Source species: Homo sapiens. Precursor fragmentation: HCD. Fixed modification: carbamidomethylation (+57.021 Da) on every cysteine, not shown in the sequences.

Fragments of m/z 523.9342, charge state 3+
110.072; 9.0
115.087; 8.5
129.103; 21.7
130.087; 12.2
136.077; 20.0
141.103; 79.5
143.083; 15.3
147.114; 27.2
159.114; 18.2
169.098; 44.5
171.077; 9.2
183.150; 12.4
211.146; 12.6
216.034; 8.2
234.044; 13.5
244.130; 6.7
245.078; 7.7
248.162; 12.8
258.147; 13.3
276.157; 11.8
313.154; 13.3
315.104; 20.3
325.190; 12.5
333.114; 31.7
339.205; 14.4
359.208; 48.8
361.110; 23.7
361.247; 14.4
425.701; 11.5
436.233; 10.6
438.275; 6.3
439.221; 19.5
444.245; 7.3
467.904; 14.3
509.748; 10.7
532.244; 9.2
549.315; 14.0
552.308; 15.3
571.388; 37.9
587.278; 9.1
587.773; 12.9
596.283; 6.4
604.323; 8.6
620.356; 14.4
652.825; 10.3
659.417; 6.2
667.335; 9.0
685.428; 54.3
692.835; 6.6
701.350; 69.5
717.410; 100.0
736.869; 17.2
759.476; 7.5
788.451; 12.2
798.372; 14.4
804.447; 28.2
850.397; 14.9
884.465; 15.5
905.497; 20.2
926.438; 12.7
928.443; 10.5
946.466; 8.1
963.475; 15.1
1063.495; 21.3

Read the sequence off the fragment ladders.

In neutral form, the 3+ precursor at m/z 523.9342 has a mass of 1568.781 Da.

Reading the y ions from the C-terminus, with water plus a proton (19.018) as the start:
y1 147.114: +128.096 = K
y2 276.157: +129.043 = tentatively E
y3 439.221: +163.064 = Y
y4 552.308: +113.087 = L/I
y5 667.335: +115.027 = D
y6 798.372: +131.037 = M
y7 926.438: +128.066 = Q
y8 1063.495: +137.057 = H
Subtract the last y ion from the whole peptide (MH+): 506.29 = an open gap

Result: [506.29]HQMDLY[129.043]K, incomplete where a mass is shown. I and L are not distinguished.

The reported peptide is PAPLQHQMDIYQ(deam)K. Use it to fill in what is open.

PAPLQ weighs 506.285, for the gap of 506.29.
Q(deam) weighs 129.043, for the gap of 129.043.
The whole peptide comes to 1568.766 Da, against 1568.781 measured.

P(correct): 99%
Peak labels:
147.114,y1
276.157,y2
439.221,y3
552.308,y4
667.335,y5
798.372,y6
926.438,y7
1063.495,y8
596.283,y9++
652.825,y10++
701.350,y11++
467.904,y11+++
736.869,y12++
169.098,b2
509.748,b9++
129.103,y1-H2O
130.087,y1-NH3
258.147,y2-H2O
587.278,y9-H2O++
587.773,y9-NH3++
692.835,y11-NH3++
141.103,a2
339.205,int. PLQ
604.323,int. PLQHQ
110.072,immonium H
136.077,immonium Y